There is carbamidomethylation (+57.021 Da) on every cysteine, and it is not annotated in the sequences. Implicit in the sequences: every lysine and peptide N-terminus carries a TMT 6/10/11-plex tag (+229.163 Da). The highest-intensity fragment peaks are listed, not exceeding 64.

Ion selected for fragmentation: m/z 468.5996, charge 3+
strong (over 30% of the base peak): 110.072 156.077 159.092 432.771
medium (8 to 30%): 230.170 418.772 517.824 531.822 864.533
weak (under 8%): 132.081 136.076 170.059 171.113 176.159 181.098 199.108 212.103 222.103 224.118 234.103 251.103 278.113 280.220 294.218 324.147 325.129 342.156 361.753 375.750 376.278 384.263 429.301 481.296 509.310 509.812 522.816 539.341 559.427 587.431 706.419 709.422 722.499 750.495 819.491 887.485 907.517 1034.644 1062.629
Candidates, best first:
- KYNPTWH 95%
Mods: only the fixed ones; Cleavages seen: 6 of 6; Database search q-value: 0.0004; Specificity: one end was not made by the enzyme
Interpreted peaks: 156.077 -> y1; 110.072 -> imm H; 159.092 -> imm W; 432.771 -> b3++; 230.170 -> whole tag; 864.533 -> b3; 531.822 -> b5++; 171.113 -> int. PT-CO; 481.296 -> b4++; 324.147 -> y2-H2O; 342.156 -> y2; 522.816 -> b5-H2O++; 375.750 -> b2++; 294.218 -> b1++; 587.431 -> b1; 222.103 -> y3++; 136.076 -> imm Y; 1034.644 -> a5; 750.495 -> b2; 722.499 -> a2; 181.098 -> int. PT-H2O; 1062.629 -> b5; 559.427 -> a1; 199.108 -> int. PT; 212.103 -> int. NP; 278.113 -> int. YN

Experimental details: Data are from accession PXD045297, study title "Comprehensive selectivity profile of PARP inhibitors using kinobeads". The sample was prepared from Homo sapiens. Experimental condition: material: lysate mix of HEK293, K-562, HepG2 cells and placenta; method: kinobeads pull-down, TMT labelled. Proteolysis: trypsin.